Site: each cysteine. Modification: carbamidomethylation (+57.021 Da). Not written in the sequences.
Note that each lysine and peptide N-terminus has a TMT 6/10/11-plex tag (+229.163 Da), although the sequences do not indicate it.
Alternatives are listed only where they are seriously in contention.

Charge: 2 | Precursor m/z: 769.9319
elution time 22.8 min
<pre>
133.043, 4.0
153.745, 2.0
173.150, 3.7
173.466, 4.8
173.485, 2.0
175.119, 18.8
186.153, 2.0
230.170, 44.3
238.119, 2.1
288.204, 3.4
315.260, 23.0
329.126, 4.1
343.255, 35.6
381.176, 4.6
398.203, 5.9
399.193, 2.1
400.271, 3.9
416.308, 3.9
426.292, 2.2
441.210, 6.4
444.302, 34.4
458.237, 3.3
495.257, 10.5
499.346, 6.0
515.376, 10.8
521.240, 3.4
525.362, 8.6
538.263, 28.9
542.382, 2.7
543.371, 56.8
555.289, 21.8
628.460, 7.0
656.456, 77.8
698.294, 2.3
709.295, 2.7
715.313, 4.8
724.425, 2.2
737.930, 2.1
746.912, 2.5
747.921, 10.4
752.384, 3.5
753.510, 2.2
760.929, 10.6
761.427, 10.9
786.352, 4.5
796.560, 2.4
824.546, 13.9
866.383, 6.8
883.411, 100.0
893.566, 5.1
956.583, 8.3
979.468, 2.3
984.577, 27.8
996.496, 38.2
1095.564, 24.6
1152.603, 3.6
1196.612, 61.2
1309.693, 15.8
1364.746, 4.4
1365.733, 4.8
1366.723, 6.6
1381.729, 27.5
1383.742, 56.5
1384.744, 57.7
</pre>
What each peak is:
175.119 → y1
458.237 → y4
555.289 → y5
786.352 → y7
883.411 → y8
996.496 → y9
1095.564 → y10
1196.612 → y11
343.255 → b1
444.302 → b2
543.371 → b3
656.456 → b4
753.510 → b5
824.546 → b6
984.577 → b7
1364.746 → b11
441.210 → y4-NH3
538.263 → y5-NH3
698.294 → y6-NH3
866.383 → y8-NH3
979.468 → y9-NH3
426.292 → b2-H2O
525.362 → b3-H2O
315.260 → a1
416.308 → a2
515.376 → a3
628.460 → a4
956.583 → a7
760.929 → prec-H2O²⁺
761.427 → prec-NH3²⁺
329.126 → internal PAC
381.176 → internal PPGE
133.043 → imm(C(cam))
230.170 → intact tag
Candidate peptides:
1. LTVLPACPPGER (prob. 99%)
Mods: only the fixed ones
Monoisotopic mass: 1537.8489 Da
Explained intensity: 73%
Bond coverage: 9 of 11
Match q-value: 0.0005
Neutral mass: 1537.849 Da
Order not fixed by the main ion series: P9-E11

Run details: Species of origin: Chlamydomonas reinhardtii. Sample conditions: material: extracellular vesicles from culture medium. Cleaved with trypsin. Tandem mass spectra were obtained on Orbitrap Fusion by means of HCD fragmentation.